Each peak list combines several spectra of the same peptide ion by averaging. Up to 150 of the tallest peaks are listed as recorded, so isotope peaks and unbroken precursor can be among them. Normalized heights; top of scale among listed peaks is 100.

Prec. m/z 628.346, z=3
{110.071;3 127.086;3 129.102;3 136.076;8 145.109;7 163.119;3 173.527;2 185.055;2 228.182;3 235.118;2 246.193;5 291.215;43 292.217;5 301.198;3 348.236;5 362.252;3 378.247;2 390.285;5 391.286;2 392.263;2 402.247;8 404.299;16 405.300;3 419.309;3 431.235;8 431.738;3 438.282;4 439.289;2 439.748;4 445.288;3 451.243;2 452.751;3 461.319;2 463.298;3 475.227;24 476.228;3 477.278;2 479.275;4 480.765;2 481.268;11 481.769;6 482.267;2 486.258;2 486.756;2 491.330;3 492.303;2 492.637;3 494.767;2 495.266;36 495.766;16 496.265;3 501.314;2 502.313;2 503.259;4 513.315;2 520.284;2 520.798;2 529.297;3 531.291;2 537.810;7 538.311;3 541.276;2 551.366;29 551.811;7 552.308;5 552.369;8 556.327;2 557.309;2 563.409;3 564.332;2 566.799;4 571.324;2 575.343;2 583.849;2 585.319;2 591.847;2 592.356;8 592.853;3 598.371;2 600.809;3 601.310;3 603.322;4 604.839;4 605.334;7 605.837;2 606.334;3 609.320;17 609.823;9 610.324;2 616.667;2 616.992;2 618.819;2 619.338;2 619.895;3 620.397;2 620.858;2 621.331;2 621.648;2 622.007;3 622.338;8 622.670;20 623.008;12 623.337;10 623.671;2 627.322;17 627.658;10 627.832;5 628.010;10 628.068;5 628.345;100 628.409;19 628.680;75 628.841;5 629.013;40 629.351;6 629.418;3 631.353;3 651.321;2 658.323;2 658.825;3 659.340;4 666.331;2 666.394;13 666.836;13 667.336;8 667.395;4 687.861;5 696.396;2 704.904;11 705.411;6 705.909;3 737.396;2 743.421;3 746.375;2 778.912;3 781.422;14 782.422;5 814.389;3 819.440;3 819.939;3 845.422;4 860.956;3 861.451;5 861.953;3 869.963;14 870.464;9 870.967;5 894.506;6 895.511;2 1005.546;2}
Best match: [iTRAQ4plex]-TNDK[iTRAQ4plex]NQIDDFLK[iTRAQ4plex]
ID confidence: almost certain, 99%
Not ruled out: none close
Backbone bonds with an ion: 9 of 11
Explained peaks: 145.109: cleaved tag; 291.215: y1; 292.217: y1 13C; 404.299: y2; 405.300: y2 13C; 431.235: b5^2; 431.738: b5^2 13C; 475.227: b3; 476.228: b3 13C; 486.258: b6-18^2; 486.756: b6-18^2 13C; 495.266: b6^2; 495.766: b6^2 13C; 496.265: b6^2 13C2; 551.366: y3; 551.811: b7^2; 552.308: b7^2 13C; 552.369: y3 13C; 600.809: b8-17^2; 601.310: b8-17^2 13C; 609.320: b8^2; 609.823: b8^2 13C; 610.324: b8^2 13C2; 622.338: prec-18^3; 622.670: prec-17^3; 623.008: prec-17^3 13C; 623.337: prec-17^3 13C2; 623.671: prec-17^3 13C3; 628.345: prec^3; 628.680: prec^3 13C; 629.013: prec^3 13C2; 629.351: prec^3 13C3; 658.323: b9-17^2; 658.825: b9-17^2 13C; 666.394: y4; 666.836: b9^2; 667.336: b9^2 13C; 667.395: y4 13C; 696.396: y9-17^2; 704.904: y9^2; 705.411: y9^2 13C; 705.909: y9^2 13C2; 781.422: y5; 782.422: y5 13C; 819.440: y11^2; 819.939: y11^2 13C; 894.506: y6; 895.511: y6 13C

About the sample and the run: The sample was obtained from Plasmodium falciparum. The technique used to fragment the peptides was HCD.